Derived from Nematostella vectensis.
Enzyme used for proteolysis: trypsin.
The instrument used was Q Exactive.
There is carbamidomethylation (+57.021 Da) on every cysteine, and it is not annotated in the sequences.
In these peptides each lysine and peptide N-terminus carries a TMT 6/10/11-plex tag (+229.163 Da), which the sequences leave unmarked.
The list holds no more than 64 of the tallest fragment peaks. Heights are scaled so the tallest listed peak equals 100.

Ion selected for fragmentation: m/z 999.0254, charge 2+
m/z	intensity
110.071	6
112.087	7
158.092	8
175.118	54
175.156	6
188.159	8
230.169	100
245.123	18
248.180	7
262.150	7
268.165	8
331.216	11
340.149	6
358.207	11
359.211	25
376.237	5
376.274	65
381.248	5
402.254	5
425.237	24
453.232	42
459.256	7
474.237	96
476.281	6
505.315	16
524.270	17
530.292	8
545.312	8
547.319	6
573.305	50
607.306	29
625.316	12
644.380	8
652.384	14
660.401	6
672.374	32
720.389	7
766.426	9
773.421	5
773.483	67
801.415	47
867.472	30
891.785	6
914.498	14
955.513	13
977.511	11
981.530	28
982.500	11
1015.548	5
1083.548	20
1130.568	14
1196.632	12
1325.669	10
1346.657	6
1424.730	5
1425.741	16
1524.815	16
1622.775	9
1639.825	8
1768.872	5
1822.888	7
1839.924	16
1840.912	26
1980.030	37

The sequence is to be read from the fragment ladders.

The 2+ precursor at m/z 999.0254 corresponds to a neutral mass of 1996.036 Da.

In the y series, reading runs from the C-terminus and begins at water plus a proton (19.018):
y1 376.274: +357.256 = K(+229.16)
y2 505.315: +129.041 = E
y3 652.384: +147.069 = F
y4 766.426: +114.042 = N
y5 867.472: +101.046 = T
y6 982.500: +115.028 = D
y7 1083.548: +101.048 = T
y8 1196.632: +113.084 = L/I
y9 1325.669: +129.037 = E
y10 1424.730: +99.061 = V
MH+ - last y ion: 572.31 = unidentified residues

Reading from the N-terminal end, the b series starts at a proton (1.007):
b1 359.211: +358.204 = E with the terminal +229.16
b2 474.237: +115.026 = D
b3 573.305: +99.068 = V
b4 672.374: +99.069 = V
b5 801.415: +129.041 = E
b6 914.498: +113.083 = L/I
b7 1015.548: +101.050 = T
b8 1130.568: +115.020 = D

Match: EDVVELTDTNFEK, calculated mass 1996.041 Da. The mass differences alone cannot distinguish L from I.

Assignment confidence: 0.99
Labelled peaks:
- y1 +K, 376.274
- y2 +E, 505.315
- y3 +F, 652.384
- y4 +N, 766.426
- y5 +T, 867.472
- y6 +D, 982.500
- y7 +T, 1083.548
- y8 +L, 1196.632
- y9 +E, 1325.669
- y10 +V, 1424.730
- b1 +E, 359.211
- b2 +D, 474.237
- b3 +V, 573.305
- b4 +V, 672.374
- b5 +E, 801.415
- b6 +L, 914.498
- b7 +T, 1015.548
- b8 +D, 1130.568
- a1, 331.216
- a3, 545.312
- a4, 644.380
- a5, 773.421
- tag ion, 230.169